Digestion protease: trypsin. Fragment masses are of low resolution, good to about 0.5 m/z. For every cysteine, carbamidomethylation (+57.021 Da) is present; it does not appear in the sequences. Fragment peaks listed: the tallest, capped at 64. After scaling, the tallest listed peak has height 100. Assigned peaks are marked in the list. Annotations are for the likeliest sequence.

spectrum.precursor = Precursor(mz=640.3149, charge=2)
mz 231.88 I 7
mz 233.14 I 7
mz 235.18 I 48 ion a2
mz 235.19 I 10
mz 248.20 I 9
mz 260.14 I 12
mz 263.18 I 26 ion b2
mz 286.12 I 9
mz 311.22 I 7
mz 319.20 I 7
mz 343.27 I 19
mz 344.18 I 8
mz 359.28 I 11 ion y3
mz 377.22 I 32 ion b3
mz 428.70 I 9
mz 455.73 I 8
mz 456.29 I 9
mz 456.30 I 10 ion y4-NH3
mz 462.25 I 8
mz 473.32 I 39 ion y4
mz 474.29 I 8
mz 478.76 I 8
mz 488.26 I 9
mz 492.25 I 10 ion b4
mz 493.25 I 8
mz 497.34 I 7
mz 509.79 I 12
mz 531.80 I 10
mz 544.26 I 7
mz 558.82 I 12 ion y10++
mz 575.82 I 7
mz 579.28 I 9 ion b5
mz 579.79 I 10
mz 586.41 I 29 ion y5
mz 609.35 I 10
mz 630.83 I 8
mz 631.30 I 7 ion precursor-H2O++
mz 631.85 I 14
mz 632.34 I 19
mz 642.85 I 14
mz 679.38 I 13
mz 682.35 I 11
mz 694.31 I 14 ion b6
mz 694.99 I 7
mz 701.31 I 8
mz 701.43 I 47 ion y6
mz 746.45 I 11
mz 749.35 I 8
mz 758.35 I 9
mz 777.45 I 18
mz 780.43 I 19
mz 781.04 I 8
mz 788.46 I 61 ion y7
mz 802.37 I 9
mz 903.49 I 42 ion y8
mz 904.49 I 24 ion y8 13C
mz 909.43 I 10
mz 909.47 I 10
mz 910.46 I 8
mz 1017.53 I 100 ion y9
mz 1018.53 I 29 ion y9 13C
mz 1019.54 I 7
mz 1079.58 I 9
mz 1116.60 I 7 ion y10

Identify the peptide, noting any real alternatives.
YVNDSDINALR
Probability: 99%

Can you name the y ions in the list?
y3, y4, y5, y6, y7, y8, y9 and y10.